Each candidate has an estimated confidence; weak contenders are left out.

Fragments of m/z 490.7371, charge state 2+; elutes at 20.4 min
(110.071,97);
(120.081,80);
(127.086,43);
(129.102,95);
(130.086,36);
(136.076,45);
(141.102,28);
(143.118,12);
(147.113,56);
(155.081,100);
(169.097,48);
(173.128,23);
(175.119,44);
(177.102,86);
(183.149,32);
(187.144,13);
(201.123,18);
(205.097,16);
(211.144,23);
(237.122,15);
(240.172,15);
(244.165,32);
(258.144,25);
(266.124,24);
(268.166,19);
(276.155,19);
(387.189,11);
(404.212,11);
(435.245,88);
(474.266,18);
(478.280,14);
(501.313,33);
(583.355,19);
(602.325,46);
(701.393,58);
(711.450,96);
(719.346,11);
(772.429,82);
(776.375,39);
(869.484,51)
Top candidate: GFGSDLGAEK
Estimated confidence: very high, 99%
Modifications: none
Monoisotopic mass: 979.4611 Da
Precursor mass error: -1.5 ppm
Bond coverage: 5 of 9
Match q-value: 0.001
Peptide ends: one end was not made by the enzyme
Residues the ladder does not order: G1-F2, S4-L6, G7-A8
Fragment annotation: [(147.113, "y1+ +K"), (276.155, "y2+ +E"), (404.212, "y4+ +GA"), (719.346, "y7+ +SDL"), (776.375, "y8+ +G"), (205.097, "b2+ +GF"), (129.102, "y1-H2O+"), (130.086, "y1-NH3+"), (258.144, "y2-H2O+"), (387.189, "y4-NH3+"), (177.102, "a2+"), (120.081, "immonium F")]

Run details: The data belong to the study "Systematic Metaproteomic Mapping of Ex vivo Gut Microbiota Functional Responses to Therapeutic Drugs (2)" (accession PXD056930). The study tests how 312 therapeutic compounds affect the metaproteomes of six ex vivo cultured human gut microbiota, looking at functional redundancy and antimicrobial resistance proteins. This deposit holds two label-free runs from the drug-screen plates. Experimental condition: organism: human gut metagenome; material: feces (ex vivo cultured gut microbiota). Protein digestion was performed with trypsin. Which instrument and fragmentation? Orbitrap Exploris 480 and HCD.